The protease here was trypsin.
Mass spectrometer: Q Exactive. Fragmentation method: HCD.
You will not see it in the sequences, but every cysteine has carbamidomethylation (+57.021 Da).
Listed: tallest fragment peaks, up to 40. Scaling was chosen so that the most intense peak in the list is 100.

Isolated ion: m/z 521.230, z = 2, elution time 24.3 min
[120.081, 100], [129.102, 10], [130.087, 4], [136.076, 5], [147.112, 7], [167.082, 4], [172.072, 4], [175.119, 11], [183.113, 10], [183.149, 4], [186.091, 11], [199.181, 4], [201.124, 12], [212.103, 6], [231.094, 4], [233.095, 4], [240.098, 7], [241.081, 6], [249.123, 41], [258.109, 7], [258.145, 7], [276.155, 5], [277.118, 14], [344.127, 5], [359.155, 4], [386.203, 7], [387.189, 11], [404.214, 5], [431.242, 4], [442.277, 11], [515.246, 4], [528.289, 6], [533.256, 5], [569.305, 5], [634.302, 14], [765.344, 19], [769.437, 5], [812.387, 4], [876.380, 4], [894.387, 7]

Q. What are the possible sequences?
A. FEMTEQEK [99%]

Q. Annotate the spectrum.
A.
* 120.081 = immonium F
* 249.123 = a2
* 765.344 = y6
* 277.118 = b2
* 634.302 = y5
* 387.189 = y3-NH3
* 129.102 = y1-H2O
* 240.098 = int(EQ-H2O)
* 147.112 = y1
* 386.203 = y3-H2O
* 894.387 = y7
* 258.109 = int(EQ)
* 258.145 = y2-H2O
* 276.155 = y2
* 404.214 = y3
* 533.256 = y4
* 359.155 = int(TEQ)
* 130.087 = y1-NH3
* 515.246 = y4-H2O
* 233.095 = int(MT)
* 876.380 = y7-H2O

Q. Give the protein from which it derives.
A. Sarcolemmal membrane-associated protein (Slmap, Q3URD3), residues 785 to 792.

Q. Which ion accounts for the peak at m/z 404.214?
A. The peak at m/z 404.214 comes from y3, that is, the last 3 residues (QEK), charge 1+.

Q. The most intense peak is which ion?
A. The identity of the m/z 120.081 peak is immonium F: the immonium ion of phenylalanine.